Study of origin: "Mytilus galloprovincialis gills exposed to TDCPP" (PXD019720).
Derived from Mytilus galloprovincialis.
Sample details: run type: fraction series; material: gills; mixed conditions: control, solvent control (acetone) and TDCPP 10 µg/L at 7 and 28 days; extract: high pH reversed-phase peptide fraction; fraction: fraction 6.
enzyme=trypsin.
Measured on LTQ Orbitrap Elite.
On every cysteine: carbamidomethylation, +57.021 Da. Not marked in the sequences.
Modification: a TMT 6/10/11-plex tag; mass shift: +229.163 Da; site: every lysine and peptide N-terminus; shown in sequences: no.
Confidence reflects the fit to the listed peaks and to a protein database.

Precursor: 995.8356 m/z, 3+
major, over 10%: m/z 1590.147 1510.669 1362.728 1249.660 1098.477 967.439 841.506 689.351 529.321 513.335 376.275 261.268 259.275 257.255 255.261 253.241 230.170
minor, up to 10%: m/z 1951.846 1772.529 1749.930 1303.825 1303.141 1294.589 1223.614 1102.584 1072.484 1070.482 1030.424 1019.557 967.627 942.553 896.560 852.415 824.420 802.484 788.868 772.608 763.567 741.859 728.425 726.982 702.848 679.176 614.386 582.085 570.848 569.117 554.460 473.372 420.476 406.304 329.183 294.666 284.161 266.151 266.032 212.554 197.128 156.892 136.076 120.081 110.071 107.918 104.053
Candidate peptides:
1. IADCYDMPVSEILFCTLNTHK	near certain, 99%
Formula: C126[13C]8H211N29[15N]2O39S3 | Theoretical neutral mass: 2984.4852 Da | Precursor mass error: -0.1 ppm | Backbone bonds with an ion: 16 of 20 | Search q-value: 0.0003 | From protein: PDZ domain-containing protein GIPC (MGAL_10B080957, A0A8B6EDJ9) | Residues: 93-113 | Observed mass: 2984.485 Da
Assignments: immonium M (104.053); immonium H (110.071); immonium F (120.081); immonium Y (136.076); int(PV) (197.128); tag ion (230.170); int(PVS-H2O) (266.151); int(PVS) (284.161); int(TLN) (329.183); y1 (376.275); y2 (513.335); b3 (529.321); y3 (614.386); b4 (689.351); y4 (728.425); a5 (824.420); y5 (841.506); b5 (852.415); y6 (942.553); b6 (967.439); a7 (1070.482); b7 (1098.477); y7 (1102.584); y8 (1249.660); b9 (1294.589); y9 (1362.728); b11 (1510.669)